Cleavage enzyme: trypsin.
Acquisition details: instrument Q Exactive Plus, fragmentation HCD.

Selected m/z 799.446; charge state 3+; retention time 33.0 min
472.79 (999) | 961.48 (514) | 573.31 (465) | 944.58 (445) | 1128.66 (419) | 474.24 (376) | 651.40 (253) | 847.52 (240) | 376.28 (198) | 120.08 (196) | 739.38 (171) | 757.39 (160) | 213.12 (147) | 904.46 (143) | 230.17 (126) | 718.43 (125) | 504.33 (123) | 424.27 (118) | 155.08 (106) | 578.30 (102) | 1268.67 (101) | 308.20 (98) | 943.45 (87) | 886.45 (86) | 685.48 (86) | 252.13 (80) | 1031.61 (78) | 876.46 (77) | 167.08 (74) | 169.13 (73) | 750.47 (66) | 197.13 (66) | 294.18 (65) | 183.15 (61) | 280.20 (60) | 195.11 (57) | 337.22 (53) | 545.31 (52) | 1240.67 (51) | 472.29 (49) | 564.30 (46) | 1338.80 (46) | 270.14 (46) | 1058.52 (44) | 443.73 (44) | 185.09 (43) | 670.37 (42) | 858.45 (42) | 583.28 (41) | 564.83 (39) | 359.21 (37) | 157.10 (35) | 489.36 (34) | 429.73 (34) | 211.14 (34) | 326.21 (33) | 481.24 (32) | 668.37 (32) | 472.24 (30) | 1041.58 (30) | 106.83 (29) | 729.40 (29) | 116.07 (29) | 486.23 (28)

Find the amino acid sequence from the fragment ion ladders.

At charge 3+, a precursor m/z of 799.446 gives a neutral mass of 2395.316 Da.

y ions: C-terminus first, starting mass water plus a proton (19.018):
y1 376.28: +357.26 = K(+229.16)
y2 504.33: +128.05 = Q
y3 651.40: +147.07 = F
y4 750.47: +99.07 = V
y5 847.52: +97.05 = P
y6 944.58: +97.06 = P
y7 1031.61: +87.03 = S
y8 1128.66: +97.05 = P
y10 1338.80: +210.14 = a gap (could be L/I + P, in either order)
Between the last y ion and the whole peptide (MH+): 1057.52 = a gap that this step does not resolve

b ions in order from the N-terminus, measured from a proton (1.007):
b1 359.21: +358.20 = E with the terminal +229.16
b2 474.24: +115.03 = D
b3 573.31: +99.07 = V
b4 670.37: +97.06 = P
b5 757.39: +87.02 = S
b6 904.46: +147.07 = F
b7 961.48: +57.02 = G
b8 1058.52: +97.04 = P
b10 1268.67: +210.15 = a gap (could be L/I + P, in either order)

So far the sequence reads [TMT6plex]-EDVPSFGP[gap 210.15]PSPPVFQK[TMT6plex], with masses in place of the unread parts.

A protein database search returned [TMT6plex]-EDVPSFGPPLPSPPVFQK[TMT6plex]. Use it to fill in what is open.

PL accounts for the 210.15 gap (calc. 210.137).
Its calculated mass is 2395.319 Da, and the precursor gives 2395.316.

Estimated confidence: 99%
Identified fragments: 120.08 (imm F), 155.08 (int. GP), 157.10 (int. PS-CO), 167.08 (int. PS-H2O), 169.13 (int. VP-CO), 183.15 (int. PL-CO), 185.09 (int. PS), 195.11 (int. PP), 197.13 (int. VP), 211.14 (int. PL), 230.17 (tag ion), 252.13 (int. GPP), 294.18 (int. PPV), 308.20 (int. PPL), 326.21 (y_3(2+)), 359.21 (b_1), 376.28 (y_1), 424.27 (y_5(2+)), 472.79 (y_6(2+)), 474.24 (b_2), 486.23 (int. PSFGP), 504.33 (y_2), 545.31 (a_3), 564.83 (y_8(2+)), 573.31 (b_3), 583.28 (int. PSFGPP), 651.40 (y_3), 670.37 (b_4), 718.43 (y_11(2+)), 729.40 (a_5), 739.38 (b_5-H2O), 750.47 (y_4), 757.39 (b_5), 847.52 (y_5), 876.46 (a_6), 886.45 (b_6-H2O), 904.46 (b_6), 944.58 (y_6), 961.48 (b_7), 1031.61 (y_7), 1058.52 (b_8), 1128.66 (y_8), 1240.67 (a_10), 1268.67 (b_10), 1338.80 (y_10)